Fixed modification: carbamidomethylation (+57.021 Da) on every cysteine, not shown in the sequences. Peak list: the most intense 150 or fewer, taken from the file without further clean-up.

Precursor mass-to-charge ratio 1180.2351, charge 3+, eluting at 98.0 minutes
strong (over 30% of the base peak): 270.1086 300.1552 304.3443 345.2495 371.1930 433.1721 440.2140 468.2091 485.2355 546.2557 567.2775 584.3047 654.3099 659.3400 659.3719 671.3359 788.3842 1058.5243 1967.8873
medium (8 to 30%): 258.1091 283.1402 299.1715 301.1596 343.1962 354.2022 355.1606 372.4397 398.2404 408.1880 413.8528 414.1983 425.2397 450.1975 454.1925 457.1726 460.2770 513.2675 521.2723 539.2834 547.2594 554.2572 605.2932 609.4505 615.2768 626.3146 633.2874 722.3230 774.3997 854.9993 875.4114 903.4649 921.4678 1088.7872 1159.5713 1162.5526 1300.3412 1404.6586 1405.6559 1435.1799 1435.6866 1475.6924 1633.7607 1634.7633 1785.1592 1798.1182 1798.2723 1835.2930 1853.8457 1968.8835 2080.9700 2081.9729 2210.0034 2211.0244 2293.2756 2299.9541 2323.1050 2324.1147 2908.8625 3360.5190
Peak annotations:
- 300.1552: b3
- 584.3047: b6
- 433.1721: int. PGDY
- 1967.8873: y18
- 659.3719: y6
- 468.2091: b5-NH3
- 567.2775: b6-NH3
- 654.3099: b7-NH3
- 485.2355: b5
- 671.3359: b7
- 345.2495: y3
- 270.1086: int. PGD
- 546.2557: int. PGDYI
- 659.3400: int. PGDYIL
- 1058.5243: y9
- 371.1930: b4
- 2081.9729: y19 M+1
- 1853.8457: y17
- 1633.7607: y15
- 921.4678: y8
- 1404.6586: y12
- 1475.6924: y13
- 2324.1147: y21 M+1
- 1634.7633: y15 M+1
- 774.3997: y7
- 460.2770: y4
- 1968.8835: y18 M+1
- 2211.0244: y20 M+1
- 2210.0034: y20
- 1159.5713: y10
- 2323.1050: y21
- 1405.6559: y12 M+1
- 398.2404: int. LANV
- 414.1983: int. DLAN
- 2080.9700: y19
- 299.1715: int. LAN
- 903.4649: y8-H2O
- 343.1962: a4
- 547.2594: int. PGDYI M+1
- 301.1596: b3 M+1
ID: ADLANVSPGDYILEINGYSAANMTHFDAQDVVK
How sure: 99%
Theoretical neutral mass: 3537.6722 Da
Mass error: +3.2 ppm
Explained intensity: 69%
Stretches of unproven order: A1-L3, P8-I12, G17-Y18, S19-A20, N22-M23, A28-Q29, V31-K33

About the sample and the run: Digestion of the proteins employed trypsin. The mass spectrometer was Q Exactive.